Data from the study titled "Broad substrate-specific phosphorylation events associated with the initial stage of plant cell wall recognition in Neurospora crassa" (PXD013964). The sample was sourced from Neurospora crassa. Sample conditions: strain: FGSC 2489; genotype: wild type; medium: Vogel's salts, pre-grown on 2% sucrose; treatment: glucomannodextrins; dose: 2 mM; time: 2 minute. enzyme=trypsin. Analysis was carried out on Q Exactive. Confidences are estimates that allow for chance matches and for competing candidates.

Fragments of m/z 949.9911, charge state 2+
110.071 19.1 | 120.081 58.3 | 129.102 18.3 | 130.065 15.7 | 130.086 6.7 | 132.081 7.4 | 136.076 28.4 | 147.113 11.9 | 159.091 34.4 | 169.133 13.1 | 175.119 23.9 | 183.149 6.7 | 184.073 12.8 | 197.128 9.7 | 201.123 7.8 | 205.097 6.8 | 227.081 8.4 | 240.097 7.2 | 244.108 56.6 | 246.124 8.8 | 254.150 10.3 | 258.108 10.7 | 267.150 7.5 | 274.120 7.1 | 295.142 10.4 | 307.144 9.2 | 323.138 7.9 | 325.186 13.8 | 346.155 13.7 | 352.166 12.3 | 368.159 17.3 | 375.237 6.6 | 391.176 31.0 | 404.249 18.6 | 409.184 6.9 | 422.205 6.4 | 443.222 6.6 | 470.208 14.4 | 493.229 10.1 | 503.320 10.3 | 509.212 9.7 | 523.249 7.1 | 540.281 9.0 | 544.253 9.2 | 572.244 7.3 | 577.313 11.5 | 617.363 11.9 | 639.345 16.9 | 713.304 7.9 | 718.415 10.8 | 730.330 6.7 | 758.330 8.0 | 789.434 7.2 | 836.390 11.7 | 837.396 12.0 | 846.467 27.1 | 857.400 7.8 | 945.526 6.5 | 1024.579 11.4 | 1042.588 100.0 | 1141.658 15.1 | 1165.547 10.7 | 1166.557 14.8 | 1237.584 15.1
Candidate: WGFFGYVPVGATNVGSIK
How sure: high
PTMs: none; Elemental formula: C92H131N21O23; Calculated mass: 1897.9727 Da; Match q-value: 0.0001; Protein match: Phosphatidylserine decarboxylase proenzyme 1, mitochondrial (PSD1, Q1K800); Residues: 406-423
Interpreted peaks: Imm-F at 120.08, y1-H2O+ at 129.10, y1-NH3+ at 130.09, Imm-Y at 136.08, y1+ at 147.11, Imm-W at 159.09, int(VP-CO) at 169.13, int(VP) at 197.13, int(SI) at 201.12, int(GF) at 205.10, b2+ at 244.11, int(PVG) at 254.15, int(FF-CO) at 267.15, int(FF) at 295.14, int(PVGA) at 325.19, int(GFF) at 352.17, int(FGY) at 368.16, b3+ at 391.18, y4+ at 404.25, int(GFFG) at 409.18, y5+ at 503.32, int(PVGATN) at 540.28, y6+ at 617.36, y7+ at 718.42, a6+ at 730.33, b6+ at 758.33, y9+ at 846.47, b7+ at 857.40, y10+ at 945.53, y11-H2O+ at 1024.58, y11+ at 1042.59, y12+ at 1141.66